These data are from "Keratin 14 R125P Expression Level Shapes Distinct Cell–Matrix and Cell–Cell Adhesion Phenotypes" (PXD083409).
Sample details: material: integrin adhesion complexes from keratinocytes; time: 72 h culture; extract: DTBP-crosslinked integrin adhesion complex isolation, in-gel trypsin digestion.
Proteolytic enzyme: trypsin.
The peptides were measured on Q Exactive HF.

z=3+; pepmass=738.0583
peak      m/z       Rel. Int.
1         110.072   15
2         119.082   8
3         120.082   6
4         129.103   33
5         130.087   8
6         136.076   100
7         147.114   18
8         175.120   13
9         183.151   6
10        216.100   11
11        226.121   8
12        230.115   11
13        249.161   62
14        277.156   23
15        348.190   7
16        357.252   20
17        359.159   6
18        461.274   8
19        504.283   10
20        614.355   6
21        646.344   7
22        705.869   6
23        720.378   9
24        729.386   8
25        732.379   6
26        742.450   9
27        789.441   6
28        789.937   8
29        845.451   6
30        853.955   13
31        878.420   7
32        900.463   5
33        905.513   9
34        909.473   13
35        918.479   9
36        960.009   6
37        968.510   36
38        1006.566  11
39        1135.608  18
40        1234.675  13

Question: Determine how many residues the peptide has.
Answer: The peptide has 18 residues.

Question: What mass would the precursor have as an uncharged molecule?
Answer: (m/z − 1.00728) × 3 = 2211.153 Da.

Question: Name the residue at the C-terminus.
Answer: K, lysine.

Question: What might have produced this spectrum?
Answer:
#1 YLTQETNKVETYKEQPLK 0.99

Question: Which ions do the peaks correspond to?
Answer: y1-H2O = 129.103 | y1-NH3 = 130.087 | imm Y = 136.076 | y1 = 147.114 | int. TN = 216.100 | int. QP = 226.121 | int. TQ = 230.115 | a2 = 249.161 | b2 = 277.156 | y3 = 357.252 | int. TQE = 359.159 | y5 = 614.355 | p-NH3(3+) = 732.379 | y6 = 742.450 | y13(2+) = 789.441 | y13(2+) M+1 = 789.937 | y14-NH3(2+) = 845.451 | y14(2+) = 853.955 | y7 = 905.513 | y15-NH3(2+) = 909.473 | y16(2+) = 968.510 | y8 = 1006.566 | y9 = 1135.608 | y10 = 1234.675

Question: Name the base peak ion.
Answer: m/z 136.076 is identified as imm Y, representing the immonium ion of tyrosine.

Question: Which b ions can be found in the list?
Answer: b2.